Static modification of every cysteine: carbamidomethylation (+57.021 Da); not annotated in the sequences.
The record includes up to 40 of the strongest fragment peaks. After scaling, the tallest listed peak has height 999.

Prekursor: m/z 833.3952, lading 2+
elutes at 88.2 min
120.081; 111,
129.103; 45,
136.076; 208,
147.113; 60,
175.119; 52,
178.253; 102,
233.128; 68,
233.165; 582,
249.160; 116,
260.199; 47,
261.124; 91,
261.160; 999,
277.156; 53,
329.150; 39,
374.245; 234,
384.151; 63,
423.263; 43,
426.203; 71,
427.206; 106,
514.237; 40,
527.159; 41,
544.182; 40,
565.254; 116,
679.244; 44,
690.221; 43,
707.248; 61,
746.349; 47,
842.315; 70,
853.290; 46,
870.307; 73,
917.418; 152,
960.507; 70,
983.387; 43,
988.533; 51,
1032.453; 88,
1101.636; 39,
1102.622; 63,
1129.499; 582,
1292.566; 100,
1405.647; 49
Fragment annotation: 147.113 is y1 +K, 260.199 is y2 +L, 423.263 is y3 +Y, 746.349 is y5 +CY, 917.418 is y7 +GN, 1032.453 is y8 +D, 1129.499 is y9 +P, 565.254 is y9²⁺, 1292.566 is y10 +Y, 1405.647 is y11 +L, 261.160 is b2 +IF, 374.245 is b3 +L, 129.103 is y1-H2O, 233.165 is a2, 233.128 is int YP-CO, 249.160 is int LY-CO, 261.124 is int YP, 277.156 is int LY, 384.151 is int PDGN, 544.182 is int PDGNC, 707.248 is int PDGNCY, 120.081 is Imm-F, 136.076 is Imm-Y
Proposed peptide: IFLYPDGNCYYLK (confidence 0.90)
Elemental formula: C80H112N16O21S
Theoretical neutral mass: 1664.7909 Da
Mass error: -9.0 ppm
Share of listed intensity explained: 80%
Cleavages seen: 9 of 12
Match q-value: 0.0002
Measured neutral mass: 1664.776 Da

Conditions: Organism of origin: Moorella thermoacetica ATCC 39073. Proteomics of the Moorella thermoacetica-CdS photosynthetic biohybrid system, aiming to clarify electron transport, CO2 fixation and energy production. Experimental condition: strain: ATCC 39073. The proteins were cleaved with trypsin. Fragmentation by HCD; spectra measured on Orbitrap Fusion Lumos.